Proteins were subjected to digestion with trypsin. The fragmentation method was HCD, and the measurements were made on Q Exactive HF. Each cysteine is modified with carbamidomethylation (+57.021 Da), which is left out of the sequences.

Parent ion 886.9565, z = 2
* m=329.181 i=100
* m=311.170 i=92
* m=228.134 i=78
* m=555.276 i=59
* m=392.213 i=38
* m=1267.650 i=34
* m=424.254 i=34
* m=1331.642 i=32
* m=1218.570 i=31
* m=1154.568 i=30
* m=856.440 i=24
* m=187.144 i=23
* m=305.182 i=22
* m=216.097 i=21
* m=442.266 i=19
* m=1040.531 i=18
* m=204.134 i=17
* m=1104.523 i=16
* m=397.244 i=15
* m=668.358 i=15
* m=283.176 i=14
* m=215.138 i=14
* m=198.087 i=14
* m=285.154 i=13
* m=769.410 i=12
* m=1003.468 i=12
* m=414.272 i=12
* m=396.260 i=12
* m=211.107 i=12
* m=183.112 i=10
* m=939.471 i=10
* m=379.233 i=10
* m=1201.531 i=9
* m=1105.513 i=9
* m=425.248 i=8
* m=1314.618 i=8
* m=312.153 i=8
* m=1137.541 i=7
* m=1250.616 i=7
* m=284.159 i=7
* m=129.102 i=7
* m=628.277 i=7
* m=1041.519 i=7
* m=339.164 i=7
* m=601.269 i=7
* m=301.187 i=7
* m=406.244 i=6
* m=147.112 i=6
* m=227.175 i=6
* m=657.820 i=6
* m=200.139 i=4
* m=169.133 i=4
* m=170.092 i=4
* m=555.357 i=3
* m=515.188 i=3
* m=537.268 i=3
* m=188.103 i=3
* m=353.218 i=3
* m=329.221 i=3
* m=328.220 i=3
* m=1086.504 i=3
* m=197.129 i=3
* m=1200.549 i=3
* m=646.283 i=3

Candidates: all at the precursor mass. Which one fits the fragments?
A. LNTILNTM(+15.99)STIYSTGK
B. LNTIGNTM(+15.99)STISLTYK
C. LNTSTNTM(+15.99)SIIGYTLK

LNTILNTM(+15.99)STIYSTGK, choice A. b and y ions that find a matching peak: 15 for A, 5 for B and 3 for C.

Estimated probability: 0.99
Annotated peaks: y1-H2O+ at 129.102; y1+ at 147.112; internal-TI-CO at 187.144; internal-NT-CO at 188.103; internal-TI-H2O at 197.129; internal-NT-H2O at 198.087; a2+ at 200.139; y2+ at 204.134; b2-NH3+ at 211.107; internal-TI at 215.138; internal-NT at 216.097; internal-IL at 227.175; b2+ at 228.134; a3+ at 301.187; y3+ at 305.182; b3-H2O+ at 311.170; b3-NH3+ at 312.153; internal-TIL at 328.220; b3+ at 329.181; y4+ at 392.213; a4+ at 414.272; b4-H2O+ at 424.254; b4+ at 442.266; y5-H2O+ at 537.268; y5+ at 555.276; y11-NH3++ at 601.269; y12-NH3++ at 657.820; y6+ at 668.358; y7+ at 769.410; y8+ at 856.440; y9-CH4SO+ at 939.471; y9+ at 1003.468; y10-CH4SO+ at 1040.531; y10-H2O+ at 1086.504; y10+ at 1104.523; y11-CH4SO+ at 1154.568; y11-H2O+ at 1200.549; y11-NH3+ at 1201.531; y11+ at 1218.570; y12-CH4SO+ at 1267.650; y12-NH3+ at 1314.618; y12+ at 1331.642